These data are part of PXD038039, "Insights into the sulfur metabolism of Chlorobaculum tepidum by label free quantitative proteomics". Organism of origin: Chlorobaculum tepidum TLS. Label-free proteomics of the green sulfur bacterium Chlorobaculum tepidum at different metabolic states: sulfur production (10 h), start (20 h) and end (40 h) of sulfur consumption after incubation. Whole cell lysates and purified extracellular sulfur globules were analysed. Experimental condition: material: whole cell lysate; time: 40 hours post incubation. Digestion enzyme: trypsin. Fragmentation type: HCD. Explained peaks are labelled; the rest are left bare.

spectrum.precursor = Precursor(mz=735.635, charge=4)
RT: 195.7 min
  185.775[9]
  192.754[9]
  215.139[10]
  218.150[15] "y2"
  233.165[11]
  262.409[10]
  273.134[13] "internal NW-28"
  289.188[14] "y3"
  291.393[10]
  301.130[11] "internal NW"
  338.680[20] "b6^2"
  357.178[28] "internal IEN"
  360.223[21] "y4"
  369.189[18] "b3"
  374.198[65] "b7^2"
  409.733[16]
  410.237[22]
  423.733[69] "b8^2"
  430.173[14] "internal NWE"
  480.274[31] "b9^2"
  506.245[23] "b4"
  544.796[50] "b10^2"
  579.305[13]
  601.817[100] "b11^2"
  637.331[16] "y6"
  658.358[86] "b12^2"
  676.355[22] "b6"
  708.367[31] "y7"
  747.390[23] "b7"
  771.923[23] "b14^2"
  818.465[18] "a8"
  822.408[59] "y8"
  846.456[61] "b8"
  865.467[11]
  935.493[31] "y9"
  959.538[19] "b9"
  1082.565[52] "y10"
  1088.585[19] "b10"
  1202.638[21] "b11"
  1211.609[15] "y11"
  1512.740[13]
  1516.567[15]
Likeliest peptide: RPDHVAAVIENLINWEFINANYAAAK, 99%
Modified residues: none | Chemical formula: C134H203N37O38 | Explained intensity: 87% | Protein's organism: Chlorobaculum tepidum | Observed mass: 2938.511 Da